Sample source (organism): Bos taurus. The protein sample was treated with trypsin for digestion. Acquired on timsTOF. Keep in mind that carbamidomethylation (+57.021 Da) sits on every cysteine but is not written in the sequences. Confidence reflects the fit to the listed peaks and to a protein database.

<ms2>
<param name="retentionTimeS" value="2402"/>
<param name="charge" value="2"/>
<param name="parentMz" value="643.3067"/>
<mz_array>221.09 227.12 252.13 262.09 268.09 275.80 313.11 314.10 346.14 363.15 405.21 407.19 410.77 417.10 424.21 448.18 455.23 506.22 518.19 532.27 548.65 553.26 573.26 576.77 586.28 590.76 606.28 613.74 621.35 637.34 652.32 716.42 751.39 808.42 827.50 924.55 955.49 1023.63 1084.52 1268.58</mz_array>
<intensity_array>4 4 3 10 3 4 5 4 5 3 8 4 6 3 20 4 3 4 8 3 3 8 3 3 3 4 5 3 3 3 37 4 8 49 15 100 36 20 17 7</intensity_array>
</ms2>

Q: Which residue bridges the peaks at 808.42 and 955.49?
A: The match is phenylalanine (F): gap 147.07, residue mass 147.07.

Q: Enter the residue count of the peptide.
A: It contains 11 residues.

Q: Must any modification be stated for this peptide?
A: No modifications to list.

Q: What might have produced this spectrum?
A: NSEFGVVENYK
Match probability: 0.99

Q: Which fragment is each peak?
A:
| m/z | ion |
|---|---|
| 313.11 | b3-H2O+ |
| 314.10 | b3-NH3+ |
| 407.19 | y3-NH3+ |
| 424.21 | y3+ |
| 506.22 | int VENY |
| 518.19 | b5-NH3+ |
| 553.26 | y4+ |
| 586.28 | y10++ |
| 652.32 | y5+ |
| 751.39 | y6+ |
| 808.42 | y7+ |
| 955.49 | y8+ |
| 1084.52 | y9+ |

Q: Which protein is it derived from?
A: ADP ribosylation factor like GTPase 13B (ARL13B, F1MNI8), residues 312 to 322.

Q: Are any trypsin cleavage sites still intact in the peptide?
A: None present.

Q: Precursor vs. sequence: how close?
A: The m/z calculates to 643.3066, so the error is +0.2 ppm.

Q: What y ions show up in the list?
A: y3, y4, y5, y6, y7, y8, y9 and y10.